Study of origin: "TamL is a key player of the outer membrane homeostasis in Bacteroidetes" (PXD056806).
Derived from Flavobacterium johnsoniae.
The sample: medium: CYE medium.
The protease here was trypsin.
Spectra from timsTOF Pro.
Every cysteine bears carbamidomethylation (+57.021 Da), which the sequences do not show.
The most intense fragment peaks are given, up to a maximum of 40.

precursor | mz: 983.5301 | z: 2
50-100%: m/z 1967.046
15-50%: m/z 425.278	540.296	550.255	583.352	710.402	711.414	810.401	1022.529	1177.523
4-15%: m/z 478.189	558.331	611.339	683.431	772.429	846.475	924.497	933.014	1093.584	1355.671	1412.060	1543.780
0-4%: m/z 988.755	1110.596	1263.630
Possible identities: {"TPIIDAVYAVLYEGKDAK": 0.90}
Molecular formula: C91H144N20O28
Precursor error: -0.1 ppm
Share of listed intensity explained: 34%
Stretches of unproven order: P2-I4, A9-L11, Y12-K18
Peaks accounted for: 540.296 is b5, 810.401 is y7, 710.402 is b7, 425.278 is b4, 933.014 is y17^2, 611.339 is b6, 924.497 is y17-17^2, 1093.584 is y10